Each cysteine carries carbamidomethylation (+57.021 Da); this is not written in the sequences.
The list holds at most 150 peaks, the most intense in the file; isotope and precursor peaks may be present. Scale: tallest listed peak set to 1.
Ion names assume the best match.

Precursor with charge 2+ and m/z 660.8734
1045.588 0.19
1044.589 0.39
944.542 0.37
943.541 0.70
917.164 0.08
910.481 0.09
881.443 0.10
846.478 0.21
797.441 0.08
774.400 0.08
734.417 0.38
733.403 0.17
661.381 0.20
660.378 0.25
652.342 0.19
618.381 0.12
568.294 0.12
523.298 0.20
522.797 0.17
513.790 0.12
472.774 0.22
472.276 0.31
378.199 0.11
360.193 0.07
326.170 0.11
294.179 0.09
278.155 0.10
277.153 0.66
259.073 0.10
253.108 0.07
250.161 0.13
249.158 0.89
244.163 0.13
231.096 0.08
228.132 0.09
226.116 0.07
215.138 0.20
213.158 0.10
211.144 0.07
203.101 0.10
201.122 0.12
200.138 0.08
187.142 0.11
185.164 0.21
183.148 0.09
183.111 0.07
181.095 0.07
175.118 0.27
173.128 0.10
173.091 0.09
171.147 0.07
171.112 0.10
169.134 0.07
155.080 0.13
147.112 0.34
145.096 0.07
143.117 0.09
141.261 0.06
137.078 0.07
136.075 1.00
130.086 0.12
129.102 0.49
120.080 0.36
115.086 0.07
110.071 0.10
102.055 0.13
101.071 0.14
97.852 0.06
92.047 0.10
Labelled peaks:
102.06 → Imm-E
129.10 → y(1)-H2O
130.09 → y(1)-NH3
136.08 → Imm-Y
137.08 → Imm-Y+i
147.11 → y(1)
183.15 → internal PL-CO
187.14 → internal LT-CO
203.10 → internal ET-CO
211.14 → internal PL
215.14 → internal LT
231.10 → internal ET
249.16 → a(2)
250.16 → a(2)+i
277.15 → b(2)
278.16 → b(2)+i
326.17 → internal PLD
360.19 → b(3)-H2O
378.20 → b(3)
472.28 → y(8)(2+)
472.77 → y(8)(2+)+i
513.79 → y(9)-H2O(2+)
522.80 → y(9)(2+)
523.30 → y(9)(2+)+i
568.29 → internal PLDIE
618.38 → y(5)
733.40 → y(6)
846.48 → y(7)
943.54 → y(8)
944.54 → y(8)+i
1044.59 → y(9)
1045.59 → y(9)+i
Best hit: YLTPLDIETKK
Confidence: 99%
Other contenders: none in contention
Modifications: none
Elemental formula: C61H101N13O19
Monoisotopic mass: 1319.7337 Da
Share of listed intensity explained: 64%
Backbone bonds with an ion: 6 of 10
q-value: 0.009
Neutral mass: 1319.732 Da
Residues the ladder does not order: Y1-L2, I7-K10

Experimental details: Metaproteomics of free-living bacterioplankton (0.2–3 µm) during a North Sea spring phytoplankton bloom, sampled at 7 am and 9 pm on three consecutive days to resolve semi-diurnal changes, plus single morning samples six days before and four days after to capture longer-term changes. Each filter was analysed in replicate by gel fractionation LC-MS/MS. Seawater sequentially filtered (10, 3, 0.2 µm); 0.2 µm filter proteins extracted, TCA precipitated, SDS-PAGE separated into 20 gel slices, in-gel trypsin digestion; label-free LC-MS/MS on Q Exactive. Sample details: organism: bacterioplankton community (unclassified bacteria); material: seawater, 0.2-3 µm filter fraction (free-living bacteria); setting: coastal North Sea, 1 m depth, spring phytoplankton bloom; time: sampling day 7; time of day: 9 pm (late); fraction: gel slice 19. Proteolysis was carried out with trypsin. Instrument and fragmentation method: Q Exactive, HCD.